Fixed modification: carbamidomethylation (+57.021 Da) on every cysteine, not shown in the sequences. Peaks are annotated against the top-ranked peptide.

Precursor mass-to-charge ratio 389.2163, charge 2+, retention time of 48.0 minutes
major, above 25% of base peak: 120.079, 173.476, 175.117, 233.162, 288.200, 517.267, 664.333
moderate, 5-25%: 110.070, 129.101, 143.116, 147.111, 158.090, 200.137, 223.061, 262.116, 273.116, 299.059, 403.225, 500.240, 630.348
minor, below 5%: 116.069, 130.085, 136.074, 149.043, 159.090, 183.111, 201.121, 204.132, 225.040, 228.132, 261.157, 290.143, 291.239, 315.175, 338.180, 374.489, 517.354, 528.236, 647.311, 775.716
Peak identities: 120.079 Imm-F, 129.101 y1-H2O, 130.085 y1-NH3, 147.111 y1, 233.162 a2, 261.157 b2, 500.240 y5-NH3, 517.267 b5, 647.311 y6-NH3, 664.333 y6
Peptide: LFQGANK
Chance of being right: 70%
Alternative assignments: FLGQQGK 15%
More than one sequence is compatible with the scan.
Neutral mass: 776.418 Da

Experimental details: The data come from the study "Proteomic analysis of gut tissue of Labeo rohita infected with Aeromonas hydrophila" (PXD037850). This sample is of Labeo rohita origin. Enzyme used for proteolysis: trypsin. Spectra from Orbitrap Fusion, fragmentation method HCD.